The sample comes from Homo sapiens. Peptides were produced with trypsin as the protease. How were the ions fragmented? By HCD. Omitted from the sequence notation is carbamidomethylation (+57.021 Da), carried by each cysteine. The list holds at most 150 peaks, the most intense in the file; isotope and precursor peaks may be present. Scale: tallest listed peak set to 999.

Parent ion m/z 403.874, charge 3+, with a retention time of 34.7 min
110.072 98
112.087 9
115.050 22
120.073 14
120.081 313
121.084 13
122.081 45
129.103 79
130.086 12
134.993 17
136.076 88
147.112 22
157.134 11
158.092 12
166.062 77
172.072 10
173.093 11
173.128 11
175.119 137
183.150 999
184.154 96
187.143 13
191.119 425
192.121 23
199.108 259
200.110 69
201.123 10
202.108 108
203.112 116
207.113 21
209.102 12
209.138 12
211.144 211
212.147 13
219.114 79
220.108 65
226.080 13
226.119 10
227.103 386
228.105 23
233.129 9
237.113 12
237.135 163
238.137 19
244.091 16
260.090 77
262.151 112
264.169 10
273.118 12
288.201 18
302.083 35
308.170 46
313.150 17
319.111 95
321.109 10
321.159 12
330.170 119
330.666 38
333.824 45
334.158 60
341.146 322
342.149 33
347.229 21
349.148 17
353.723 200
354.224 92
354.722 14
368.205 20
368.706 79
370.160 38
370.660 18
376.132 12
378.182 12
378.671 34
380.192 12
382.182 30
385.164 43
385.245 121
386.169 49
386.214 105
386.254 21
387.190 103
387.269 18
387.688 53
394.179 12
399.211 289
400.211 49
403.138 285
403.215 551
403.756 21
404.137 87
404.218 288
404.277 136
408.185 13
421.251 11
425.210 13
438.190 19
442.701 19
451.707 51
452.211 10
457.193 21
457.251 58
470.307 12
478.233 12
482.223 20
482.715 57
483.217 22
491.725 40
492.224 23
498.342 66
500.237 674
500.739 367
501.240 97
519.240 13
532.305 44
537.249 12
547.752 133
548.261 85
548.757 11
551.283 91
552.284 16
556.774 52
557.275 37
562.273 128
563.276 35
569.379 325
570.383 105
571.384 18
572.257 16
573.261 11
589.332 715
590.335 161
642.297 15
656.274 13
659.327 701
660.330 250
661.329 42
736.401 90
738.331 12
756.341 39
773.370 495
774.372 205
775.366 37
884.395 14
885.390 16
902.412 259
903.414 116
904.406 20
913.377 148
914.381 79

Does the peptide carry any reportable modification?
No, nothing to report.

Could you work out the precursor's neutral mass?
By the relation M = (m/z − 1.00728) × 3, M is 1208.600 Da.

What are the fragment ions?
- y1 +R, 175.119
- y2 +S, 262.151
- y3 +H, 399.211
- y4 +Y, 562.273
- y5 +P, 659.327
- y5 2+, 330.170
- y6 +N, 773.370
- y6 2+, 387.190
- y7 +E, 902.412
- y7 2+, 451.707
- y8 2+ +P, 500.237
- y8 3+, 333.824
- y9 2+ +L, 556.774
- b2 +PL, 211.144
- b5 +PEN, 551.283
- y1-NH3, 158.092
- y3-NH3, 382.182
- y5-NH3, 642.297
- y5-H2O 2+, 321.159
- y6-NH3, 756.341
- y6-H2O 2+, 378.182
- y7-H2O, 884.395
- y7-NH3, 885.390
- y7-H2O 2+, 442.701
- y8-NH3 2+, 491.725
- y9-NH3 2+, 548.261
- a2, 183.150
- int(PE-CO), 199.108
- int(EN-H2O), 226.080
- int(PE), 227.103
- int(EN), 244.091
- int(PEN), 341.146
- imm H, 110.072
- imm R-NH3, 112.087
- imm Y, 136.076
- a2 13C, 184.154
- int(PE-CO) 13C, 200.110
- b2 13C, 212.147
- int(PE) 13C, 228.105
- int(PEN) 13C, 342.149
- y6 2+ 13C, 387.688
- y3 13C, 400.211
- y7 2+ 13C, 452.211
- y8-NH3 2+ 13C, 492.224
- y8 2+ 13C, 500.739
- y8 2+ 13C2, 501.240
- y9-NH3 2+ 13C, 548.757
- b5 13C, 552.284
- y9 2+ 13C, 557.275
- y4 13C, 563.276
- y5 13C, 660.330
- y5 13C2, 661.329
- y6 13C, 774.372
- y7 13C, 903.414

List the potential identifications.
  PLPENPYHSR (very high)